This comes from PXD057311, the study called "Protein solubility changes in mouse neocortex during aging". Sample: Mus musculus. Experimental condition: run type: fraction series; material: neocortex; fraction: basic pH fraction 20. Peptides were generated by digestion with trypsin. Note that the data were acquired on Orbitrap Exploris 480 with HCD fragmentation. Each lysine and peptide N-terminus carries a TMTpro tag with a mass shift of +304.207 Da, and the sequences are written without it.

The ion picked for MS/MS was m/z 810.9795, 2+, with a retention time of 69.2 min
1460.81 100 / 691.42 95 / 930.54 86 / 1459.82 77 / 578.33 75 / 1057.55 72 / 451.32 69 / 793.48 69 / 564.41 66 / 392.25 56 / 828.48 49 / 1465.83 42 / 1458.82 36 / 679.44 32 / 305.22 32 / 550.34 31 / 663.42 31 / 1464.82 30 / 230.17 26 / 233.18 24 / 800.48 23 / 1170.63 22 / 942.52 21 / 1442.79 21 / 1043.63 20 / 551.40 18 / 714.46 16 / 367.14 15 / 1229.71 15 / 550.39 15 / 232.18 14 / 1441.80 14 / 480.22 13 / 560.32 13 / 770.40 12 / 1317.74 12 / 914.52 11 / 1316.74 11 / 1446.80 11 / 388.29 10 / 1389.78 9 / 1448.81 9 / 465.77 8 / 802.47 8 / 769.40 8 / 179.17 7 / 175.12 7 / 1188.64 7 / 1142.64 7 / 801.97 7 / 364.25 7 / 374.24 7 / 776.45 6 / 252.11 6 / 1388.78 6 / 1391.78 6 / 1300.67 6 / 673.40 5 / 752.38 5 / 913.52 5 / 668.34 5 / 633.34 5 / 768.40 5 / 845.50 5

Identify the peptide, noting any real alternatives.
  SWLHNDLK | 99%

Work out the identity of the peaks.
internal HN = 252.11 | intact tag = 305.22 | a1 = 364.25 | internal HND = 367.14 | b1 = 392.25 | y1 = 451.32 | y5(2+) = 465.77 | internal LHND = 480.22 | a2 = 550.34 | b2-H2O = 560.32 | y2 = 564.41 | b2 = 578.33 | a3 = 663.42 | b3-H2O = 673.40 | y3 = 679.44 | b3 = 691.42 | y4-NH3 = 776.45 | y4 = 793.48 | a4 = 800.48 | parent-H2O(2+) = 801.97 | parent-NH3(2+) = 802.47 | b4 = 828.48 | y5-NH3 = 913.52 | a5 = 914.52 | y5 = 930.54 | b5 = 942.52 | y6 = 1043.63 | b6 = 1057.55 | a7 = 1142.64 | b7 = 1170.63 | y7 = 1229.71

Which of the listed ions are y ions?
y1, y2, y3, y4, y5, y6 and y7.

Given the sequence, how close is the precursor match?
Theoretical m/z = 810.9713, thus error = +10.1 ppm.

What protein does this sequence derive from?
NADH-ubiquinone oxidoreductase 75 kDa subunit, mitochondrial (Ndufs1, Q91VD9), residues 421 to 428.